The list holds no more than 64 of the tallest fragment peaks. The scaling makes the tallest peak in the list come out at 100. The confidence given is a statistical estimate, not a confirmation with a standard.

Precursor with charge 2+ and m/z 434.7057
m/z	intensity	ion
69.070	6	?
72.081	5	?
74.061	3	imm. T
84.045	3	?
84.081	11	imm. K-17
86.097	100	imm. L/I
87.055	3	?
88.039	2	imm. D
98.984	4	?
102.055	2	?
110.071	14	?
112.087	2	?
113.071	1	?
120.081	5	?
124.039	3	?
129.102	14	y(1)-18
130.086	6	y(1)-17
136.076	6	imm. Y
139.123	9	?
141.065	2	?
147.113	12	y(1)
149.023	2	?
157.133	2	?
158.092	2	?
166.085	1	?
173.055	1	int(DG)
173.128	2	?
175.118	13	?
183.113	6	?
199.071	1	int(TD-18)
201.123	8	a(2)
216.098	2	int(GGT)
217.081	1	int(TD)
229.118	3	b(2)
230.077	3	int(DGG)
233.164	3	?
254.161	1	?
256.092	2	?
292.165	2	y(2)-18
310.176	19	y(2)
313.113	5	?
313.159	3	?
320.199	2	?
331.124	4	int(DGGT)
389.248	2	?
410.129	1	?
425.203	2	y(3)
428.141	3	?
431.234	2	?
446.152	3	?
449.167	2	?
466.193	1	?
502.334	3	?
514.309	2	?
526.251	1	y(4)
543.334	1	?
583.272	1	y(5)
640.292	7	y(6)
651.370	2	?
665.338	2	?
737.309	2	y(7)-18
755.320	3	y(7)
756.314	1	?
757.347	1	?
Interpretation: IDGGTDYK
Probability: 99%
PTMs: none
Chemical formula: C37H57N9O15
Calculated mass: 867.3974 Da
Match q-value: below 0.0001

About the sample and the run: Sample source (organism): Schistosoma mansoni. Conditions of this sample: material: male head; time: adult, 45 days after mouse infection; sex: male. Peptides were generated by digestion with trypsin.